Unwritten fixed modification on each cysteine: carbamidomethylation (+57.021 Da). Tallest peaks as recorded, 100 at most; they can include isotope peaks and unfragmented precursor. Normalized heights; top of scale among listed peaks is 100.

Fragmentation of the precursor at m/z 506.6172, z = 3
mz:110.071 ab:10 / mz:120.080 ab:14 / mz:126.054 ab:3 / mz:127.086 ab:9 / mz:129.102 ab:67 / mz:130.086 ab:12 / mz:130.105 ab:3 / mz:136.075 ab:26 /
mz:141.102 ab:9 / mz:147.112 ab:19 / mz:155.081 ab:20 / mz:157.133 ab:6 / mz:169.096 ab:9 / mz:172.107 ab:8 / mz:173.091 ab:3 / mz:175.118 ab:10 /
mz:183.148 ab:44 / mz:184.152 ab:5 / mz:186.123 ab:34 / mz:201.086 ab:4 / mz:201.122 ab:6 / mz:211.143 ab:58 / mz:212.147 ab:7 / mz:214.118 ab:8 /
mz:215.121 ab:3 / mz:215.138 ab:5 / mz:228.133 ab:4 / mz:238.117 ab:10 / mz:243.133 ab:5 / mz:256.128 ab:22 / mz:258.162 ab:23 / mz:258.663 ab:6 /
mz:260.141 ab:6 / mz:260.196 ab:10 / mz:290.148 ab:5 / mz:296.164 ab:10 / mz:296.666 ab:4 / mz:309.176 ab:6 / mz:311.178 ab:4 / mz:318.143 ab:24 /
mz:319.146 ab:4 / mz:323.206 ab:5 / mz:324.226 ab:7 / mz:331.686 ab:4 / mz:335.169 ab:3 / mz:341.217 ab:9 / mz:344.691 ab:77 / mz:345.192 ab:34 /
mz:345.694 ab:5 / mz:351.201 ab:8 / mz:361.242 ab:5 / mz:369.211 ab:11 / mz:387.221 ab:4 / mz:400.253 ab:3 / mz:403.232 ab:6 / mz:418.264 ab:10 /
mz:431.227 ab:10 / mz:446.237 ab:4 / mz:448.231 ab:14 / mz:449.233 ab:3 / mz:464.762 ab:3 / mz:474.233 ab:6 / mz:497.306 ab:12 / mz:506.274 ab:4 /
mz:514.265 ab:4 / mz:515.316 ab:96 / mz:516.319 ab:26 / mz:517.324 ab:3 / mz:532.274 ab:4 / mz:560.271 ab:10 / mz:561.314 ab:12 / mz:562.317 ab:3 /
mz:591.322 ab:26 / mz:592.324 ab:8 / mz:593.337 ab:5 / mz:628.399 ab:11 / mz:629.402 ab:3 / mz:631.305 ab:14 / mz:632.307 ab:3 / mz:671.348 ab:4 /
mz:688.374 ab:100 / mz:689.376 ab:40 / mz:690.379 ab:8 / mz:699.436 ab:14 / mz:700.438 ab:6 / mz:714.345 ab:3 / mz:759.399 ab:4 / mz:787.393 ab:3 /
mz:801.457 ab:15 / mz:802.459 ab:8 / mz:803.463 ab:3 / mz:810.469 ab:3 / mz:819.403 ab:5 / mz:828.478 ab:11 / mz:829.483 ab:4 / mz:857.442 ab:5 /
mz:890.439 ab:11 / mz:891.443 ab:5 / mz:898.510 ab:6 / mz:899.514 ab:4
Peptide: MKPGYLEALPGTLK (confidence 99%)
Modifications: none; Molecular formula: C70H116N16O19S; Calculated mass: 1516.8323 Da; Error: -1.7 ppm; Bond coverage: 9 of 13; Observed mass: 1516.830 Da
Marked peaks: 129.102 -> y1-H2O, 130.086 -> y1-NH3, 130.105 -> y1-H2O+i, 136.075 -> imm. Y, 147.112 -> y1, 201.122 -> y4-NH3²⁺, 238.117 -> internal PGT-H2O, 256.128 -> internal PGT, 258.162 -> y5²⁺, 258.663 -> y5²⁺+i, 260.141 -> b2, 260.196 -> y2, 318.143 -> internal PGY, 319.146 -> internal PGY+i, 341.217 -> y7-H2O²⁺, 361.242 -> y3, 369.211 -> internal LPGT, 400.253 -> y4-H2O, 418.264 -> y4, 431.227 -> internal PGYL, 446.237 -> internal KPGY, 497.306 -> y5-H2O, 515.316 -> y5, 516.319 -> y5+i, 517.324 -> y5+2i, 560.271 -> internal PGYLE, 628.399 -> y6, 629.402 -> y6+i, 631.305 -> internal PGYLEA, 632.307 -> internal PGYLEA+i, 699.436 -> y7, 700.438 -> y7+i, 810.469 -> y8-H2O, 819.403 -> b7, 828.478 -> y8, 829.483 -> y8+i, 890.439 -> b8, 891.443 -> b8+i
Likely also present: LPIPPAFTR/2 at m/z 506.30, with 175.118 -> y1, 211.143 -> b2, 324.226 -> b3, 591.322 -> y5, 688.374 -> y6, 801.457 -> y7, 898.510 -> y8

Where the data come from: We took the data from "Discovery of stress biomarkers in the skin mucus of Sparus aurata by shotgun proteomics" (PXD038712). organism=Sparus aurata. Recorded for this sample: material: skin mucus; treatment: hypoxia. The digestion used trypsin. The instrument used was Q Exactive.